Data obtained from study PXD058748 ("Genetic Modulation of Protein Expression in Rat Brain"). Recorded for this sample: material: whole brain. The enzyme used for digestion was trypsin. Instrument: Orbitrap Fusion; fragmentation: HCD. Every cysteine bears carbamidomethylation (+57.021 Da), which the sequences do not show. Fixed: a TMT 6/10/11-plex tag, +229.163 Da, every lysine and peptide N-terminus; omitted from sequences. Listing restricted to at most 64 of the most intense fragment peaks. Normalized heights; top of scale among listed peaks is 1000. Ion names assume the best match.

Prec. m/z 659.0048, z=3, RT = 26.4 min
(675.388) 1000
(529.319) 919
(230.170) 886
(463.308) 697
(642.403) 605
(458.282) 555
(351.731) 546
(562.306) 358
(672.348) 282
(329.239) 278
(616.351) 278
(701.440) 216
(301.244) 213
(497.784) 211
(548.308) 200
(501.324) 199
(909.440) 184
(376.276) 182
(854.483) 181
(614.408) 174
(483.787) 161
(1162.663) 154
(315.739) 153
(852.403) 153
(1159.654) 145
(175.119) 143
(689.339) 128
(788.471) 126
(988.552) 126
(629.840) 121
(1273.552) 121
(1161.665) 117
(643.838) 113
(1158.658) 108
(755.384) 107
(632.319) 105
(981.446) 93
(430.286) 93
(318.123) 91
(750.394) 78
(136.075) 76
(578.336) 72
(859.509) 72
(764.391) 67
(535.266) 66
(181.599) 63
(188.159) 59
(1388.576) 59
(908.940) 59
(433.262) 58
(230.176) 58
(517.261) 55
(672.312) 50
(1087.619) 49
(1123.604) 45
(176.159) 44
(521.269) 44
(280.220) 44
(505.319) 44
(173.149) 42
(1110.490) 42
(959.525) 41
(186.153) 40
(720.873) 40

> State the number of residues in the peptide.
12 residues long.

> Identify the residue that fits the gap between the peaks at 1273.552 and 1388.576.
That is a gap of 115.024, so it matches aspartate (D) (residue mass 115.027).

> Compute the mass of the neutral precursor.
1973.993 Da, obtained as 3 × (m/z − 1.00728).

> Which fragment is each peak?
  175.119 y(1) +R
  535.266 y(4) +SIC
  632.319 y(5) +P
  689.339 y(6) +G
  852.403 y(7) +Y
  981.446 y(8) +E
  1110.490 y(9) +E
  1273.552 y(10) +Y
  1388.576 y(11) +D
  351.731 b(2)^2 +KD
  433.262 b(3)^2 +Y
  497.784 b(4)^2 +E
  1123.604 b(5) +E
  562.306 b(5)^2
  643.838 b(6)^2 +Y
  672.348 b(7)^2 +G
  720.873 b(8)^2 +P
  764.391 b(9)^2 +S
  318.123 y(2)-17
  672.312 y(6)-17
  755.384 b(9)-18^2
  136.075 immonium Y
  230.170 cleaved tag

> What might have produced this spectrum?
KDYEEYGPSICR
Confidence in the match: 99%
Close rivals: none found

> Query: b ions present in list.
b2, b3, b4, b5, b6, b7, b8 and b9.

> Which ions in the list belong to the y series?
y1, y4, y5, y6, y7, y8, y9, y10 and y11.

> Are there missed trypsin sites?
1 found, after K1.

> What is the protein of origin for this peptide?
Actin related protein 3B (Actr3b, A0ABK0LJX9), residues 442 to 453.